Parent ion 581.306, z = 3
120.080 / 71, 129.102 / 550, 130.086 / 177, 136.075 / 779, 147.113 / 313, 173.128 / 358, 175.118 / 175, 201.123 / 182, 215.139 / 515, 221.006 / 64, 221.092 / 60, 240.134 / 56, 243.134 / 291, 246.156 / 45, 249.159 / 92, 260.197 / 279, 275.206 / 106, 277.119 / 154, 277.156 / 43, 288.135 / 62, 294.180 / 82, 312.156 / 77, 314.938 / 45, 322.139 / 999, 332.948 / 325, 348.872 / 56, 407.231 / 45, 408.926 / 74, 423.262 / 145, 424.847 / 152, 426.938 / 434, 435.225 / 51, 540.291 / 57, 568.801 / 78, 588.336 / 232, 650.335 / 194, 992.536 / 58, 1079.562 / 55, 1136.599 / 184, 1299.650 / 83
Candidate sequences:
  LESIYGSFEKPSEKK (99%)
Formula: C79H124N18O26 | Calculated mass: 1740.8934 Da | Intensity explained: 60% | Backbone bonds with an ion: 8 of 14 | Precursor neutral mass: 1740.896 Da | Order not fixed by the main ion series: L1-E2, S3-I4, F8-K10, P11-E13
Matched peaks: Imm-Y 136.08, y(1)-18 129.10, a(2) 215.14, internal SI-28 173.13, y(1) 147.11, b(2) 243.13, y(5) 588.34, y(11)(2+) 650.34, y(10) 1136.60, internal SI 201.12, y(1)-17 130.09, internal FE 277.12, y(2) 275.21, internal IY-28 249.16, y(11) 1299.65, y(10)(2+) 568.80, b(3)-18 312.16, Imm-F 120.08, internal YG 221.09, y(8) 992.54, y(9)(2+) 540.29, y(9) 1079.56, internal IY 277.16

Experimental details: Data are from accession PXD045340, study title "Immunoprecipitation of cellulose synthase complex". The sample was sourced from Arabidopsis thaliana. 10-day-old seedlings homogenised in Co-IP buffer; 5 mg protein incubated with GFP-Trap A beads, washed, on-bead trypsin digestion with DTT reduction and iodoacetamide alkylation; LC-MS/MS on Q Exactive; Proteome Discoverer 2.4 search. Digest: trypsin. Fragmentation: HCD; instrument: Q Exactive.